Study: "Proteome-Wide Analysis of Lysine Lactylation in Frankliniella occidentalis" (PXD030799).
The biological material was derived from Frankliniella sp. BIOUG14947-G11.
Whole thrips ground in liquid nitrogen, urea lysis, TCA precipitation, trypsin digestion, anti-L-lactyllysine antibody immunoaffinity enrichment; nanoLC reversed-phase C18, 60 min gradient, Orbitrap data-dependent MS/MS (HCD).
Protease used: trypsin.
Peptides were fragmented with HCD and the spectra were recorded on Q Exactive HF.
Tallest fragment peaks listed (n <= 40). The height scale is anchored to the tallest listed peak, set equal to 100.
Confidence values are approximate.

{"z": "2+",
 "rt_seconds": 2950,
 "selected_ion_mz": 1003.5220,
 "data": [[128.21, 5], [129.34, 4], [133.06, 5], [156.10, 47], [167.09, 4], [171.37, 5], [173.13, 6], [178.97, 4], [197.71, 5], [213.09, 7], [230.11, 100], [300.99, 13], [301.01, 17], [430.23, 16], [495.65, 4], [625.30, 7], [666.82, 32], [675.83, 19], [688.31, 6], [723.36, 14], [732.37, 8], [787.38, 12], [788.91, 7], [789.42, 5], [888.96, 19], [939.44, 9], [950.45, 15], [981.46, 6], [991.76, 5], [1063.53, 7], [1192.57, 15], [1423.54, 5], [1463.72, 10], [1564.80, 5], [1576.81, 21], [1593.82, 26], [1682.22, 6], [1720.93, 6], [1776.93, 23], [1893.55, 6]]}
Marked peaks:
133.06 y1 +N
230.11 y2 +P
430.23 y3 +K[Lactyl]
688.31 b6
787.38 b7 +V
950.45 b8 +Y
1063.53 b9 +L
1192.57 b10 +E
625.30 b11^2 +G
675.83 b12^2 +T
1463.72 b13 +L
732.37 b13^2
1576.81 b14 +L
788.91 b14^2
1776.93 b15 +K[Lactyl]
888.96 b15^2
213.09 y2-NH3
666.82 b12-H2O^2
723.36 b13-H2O^2
Peptide candidates:
1. ALNDHHVYLEGTLLK[Lactyl]PN | 90%
Mods: lactylation on K15; Error: +1.3 ppm; Backbone bonds with an ion: 11 of 16; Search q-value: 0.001; Cleavage: one end was not made by the enzyme; Residues the ladder does not order: A1-H6